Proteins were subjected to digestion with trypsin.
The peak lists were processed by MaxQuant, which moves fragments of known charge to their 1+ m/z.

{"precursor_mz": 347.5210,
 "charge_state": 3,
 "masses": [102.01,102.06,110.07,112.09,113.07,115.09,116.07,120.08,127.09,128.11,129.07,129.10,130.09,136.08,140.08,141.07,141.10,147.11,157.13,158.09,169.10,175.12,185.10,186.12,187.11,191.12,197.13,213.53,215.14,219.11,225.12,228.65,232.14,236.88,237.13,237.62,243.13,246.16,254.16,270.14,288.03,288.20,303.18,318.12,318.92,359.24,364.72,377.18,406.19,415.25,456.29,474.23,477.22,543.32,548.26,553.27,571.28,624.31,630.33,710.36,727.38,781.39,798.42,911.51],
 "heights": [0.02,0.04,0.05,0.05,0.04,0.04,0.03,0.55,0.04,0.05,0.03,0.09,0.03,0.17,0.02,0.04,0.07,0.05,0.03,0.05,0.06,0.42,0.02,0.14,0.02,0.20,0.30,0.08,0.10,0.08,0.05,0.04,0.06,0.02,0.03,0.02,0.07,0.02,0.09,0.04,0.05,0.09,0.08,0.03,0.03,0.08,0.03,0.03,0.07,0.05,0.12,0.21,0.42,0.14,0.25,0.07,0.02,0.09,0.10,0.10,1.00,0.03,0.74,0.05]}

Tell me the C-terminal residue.
Arginine (R)

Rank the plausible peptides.
1) ELAPRPSDR [firm]

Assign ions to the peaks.
102.06 a1, 112.09 imm R-NH3, 141.10 int AP-CO, 158.09 y1-NH3, 169.10 int AP, 175.12 y1, 215.14 a2, 225.12 b2-H2O, 237.62 y4++, 243.13 b2, 254.16 int PR, 377.18 y3, 474.23 y4, 553.27 int PRPSD, 630.33 y5, 710.36 y6-NH3, 727.38 y6, 781.39 y7-NH3, 798.42 y7, 911.51 y8

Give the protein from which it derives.
60S ribosomal protein L36 (LOC104218879, A0A1U7W0G4, Nicotiana sylvestris), residues 24 to 32 (other genes whose proteins hold it: 4).